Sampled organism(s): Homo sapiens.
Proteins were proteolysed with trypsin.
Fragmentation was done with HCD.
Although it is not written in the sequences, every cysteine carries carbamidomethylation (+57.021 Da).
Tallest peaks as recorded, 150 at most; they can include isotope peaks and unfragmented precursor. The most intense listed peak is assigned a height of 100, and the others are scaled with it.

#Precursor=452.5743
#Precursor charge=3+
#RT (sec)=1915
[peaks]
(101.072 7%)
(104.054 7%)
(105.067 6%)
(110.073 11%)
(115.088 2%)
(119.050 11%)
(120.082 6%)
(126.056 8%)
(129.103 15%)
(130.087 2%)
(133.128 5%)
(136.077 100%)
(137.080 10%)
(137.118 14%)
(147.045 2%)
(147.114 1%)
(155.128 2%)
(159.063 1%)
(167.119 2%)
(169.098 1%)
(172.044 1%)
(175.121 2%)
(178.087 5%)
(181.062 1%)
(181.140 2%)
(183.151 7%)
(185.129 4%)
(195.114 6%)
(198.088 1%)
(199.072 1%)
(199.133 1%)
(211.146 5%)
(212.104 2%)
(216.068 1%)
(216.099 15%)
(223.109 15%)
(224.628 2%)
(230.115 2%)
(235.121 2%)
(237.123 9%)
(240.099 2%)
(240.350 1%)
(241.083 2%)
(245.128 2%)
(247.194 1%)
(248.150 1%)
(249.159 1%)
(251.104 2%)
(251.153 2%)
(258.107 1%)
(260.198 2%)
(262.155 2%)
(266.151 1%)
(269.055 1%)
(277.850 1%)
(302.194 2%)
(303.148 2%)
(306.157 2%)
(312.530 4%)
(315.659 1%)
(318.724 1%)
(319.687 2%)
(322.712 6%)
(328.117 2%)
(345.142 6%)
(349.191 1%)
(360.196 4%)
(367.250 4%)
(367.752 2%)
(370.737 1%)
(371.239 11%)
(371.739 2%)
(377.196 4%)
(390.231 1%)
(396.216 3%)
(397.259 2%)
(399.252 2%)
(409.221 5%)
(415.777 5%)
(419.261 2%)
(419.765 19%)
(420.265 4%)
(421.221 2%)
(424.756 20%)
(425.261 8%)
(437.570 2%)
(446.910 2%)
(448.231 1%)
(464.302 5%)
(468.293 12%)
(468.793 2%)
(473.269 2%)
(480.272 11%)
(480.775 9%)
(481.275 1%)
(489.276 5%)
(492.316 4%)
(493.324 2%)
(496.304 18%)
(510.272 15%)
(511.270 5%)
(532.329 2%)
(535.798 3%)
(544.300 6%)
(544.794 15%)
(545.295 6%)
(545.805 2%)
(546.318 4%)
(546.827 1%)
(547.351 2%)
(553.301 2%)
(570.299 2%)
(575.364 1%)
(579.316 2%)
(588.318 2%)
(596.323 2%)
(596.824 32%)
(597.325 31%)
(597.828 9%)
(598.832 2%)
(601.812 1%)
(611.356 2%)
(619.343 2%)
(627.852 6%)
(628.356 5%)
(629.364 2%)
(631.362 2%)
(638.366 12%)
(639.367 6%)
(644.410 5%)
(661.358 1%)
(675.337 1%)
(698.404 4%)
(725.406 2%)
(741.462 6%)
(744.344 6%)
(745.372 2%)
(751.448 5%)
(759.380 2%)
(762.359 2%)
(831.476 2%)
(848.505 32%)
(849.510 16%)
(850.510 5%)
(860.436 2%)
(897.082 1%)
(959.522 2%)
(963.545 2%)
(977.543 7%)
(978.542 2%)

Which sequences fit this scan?
YSQEPIKTFSR (99%)

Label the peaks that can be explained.
  136.077 Y immonium
  596.824 y(10)^2
  848.505 y(7)
  597.325 y(10)^2 iso1
  424.756 y(7)^2
  849.510 y(7) iso1
  510.272 y(4)
  216.099 internal SQ
  544.794 y(9)-NH3^2
  223.109 a(2)
  638.366 y(5)
  480.272 y(8)-H2O^2
  137.080 Y immonium iso1
  597.828 y(10)^2 iso2
  480.775 y(8)-H2O^2 iso1
  425.261 y(7)^2 iso1
  183.151 internal PI-CO
  977.543 y(8)
  101.072 Q immonium
  545.295 y(9)-NH3^2 iso1
  544.300 y(9)-H2O^2
  639.367 y(5) iso1
  120.082 F immonium
  345.142 internal SQE
  409.221 y(3)
  751.448 y(6)
  511.270 y(4) iso1
  850.510 y(7) iso2
  489.276 y(8)^2
  211.146 internal PI
  588.318 y(10)-NH3^2
  978.542 y(8) iso1
  319.687 y(5)^2
  251.104 b(2)
  175.121 y(1)
  831.476 y(7)-NH3
  553.301 y(9)^2
  245.128 y(2)-NH3
  262.155 y(2)
  198.088 internal SQ-H2O
  481.275 y(8)-H2O^2 iso2